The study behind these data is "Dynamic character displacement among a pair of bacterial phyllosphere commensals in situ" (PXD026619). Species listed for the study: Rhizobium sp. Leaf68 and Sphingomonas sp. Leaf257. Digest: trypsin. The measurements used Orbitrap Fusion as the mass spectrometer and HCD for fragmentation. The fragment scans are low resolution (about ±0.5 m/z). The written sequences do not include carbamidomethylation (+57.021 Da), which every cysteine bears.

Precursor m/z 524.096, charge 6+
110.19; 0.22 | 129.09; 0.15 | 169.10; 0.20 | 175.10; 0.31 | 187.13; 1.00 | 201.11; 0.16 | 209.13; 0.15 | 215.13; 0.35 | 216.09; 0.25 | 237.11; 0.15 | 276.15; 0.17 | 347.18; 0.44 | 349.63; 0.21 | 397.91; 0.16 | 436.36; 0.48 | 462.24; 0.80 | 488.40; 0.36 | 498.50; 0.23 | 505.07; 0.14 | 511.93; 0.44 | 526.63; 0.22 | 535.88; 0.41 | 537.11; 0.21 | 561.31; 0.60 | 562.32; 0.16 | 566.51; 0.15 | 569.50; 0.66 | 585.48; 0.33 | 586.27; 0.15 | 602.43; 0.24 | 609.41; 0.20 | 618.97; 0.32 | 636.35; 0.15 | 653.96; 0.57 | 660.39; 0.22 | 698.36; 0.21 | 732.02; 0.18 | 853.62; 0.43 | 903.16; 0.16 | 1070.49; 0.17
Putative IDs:
  VDVSQIKEHAEVVGADGVHVGTVDHVDGDR | probable
Modifications: none
Molecular formula: C132H211N41O48
Calculated monoisotopic mass: 3138.5330 Da
Matched intensity: 67%
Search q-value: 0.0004
Protein match: DUF2171 domain-containing protein (N4G62_02225, A0ABU5LLP1)
Position in protein: 2-31
Neutral mass: 3138.532 Da
Order not shown by the fragments: V1-D2, V3-S4, Q5-E11, G14-A15, G17-V18, G21-D24, G28-D29
What each peak is:
175.10  y1
347.18  y3
462.24  y4
561.31  y5
698.36  y6
349.63  y6^2
1070.49  y10
535.88  y10^2
585.48  y11^2
653.96  y12^2
732.02  y14^2
526.63  y15^3
853.62  y17^2
569.50  y17^3
903.16  y18^2
602.43  y18^3
215.13  b2
201.11  b4^2
618.97  b11^2
187.13  a2
110.19  immonium H
562.32  y5 isotope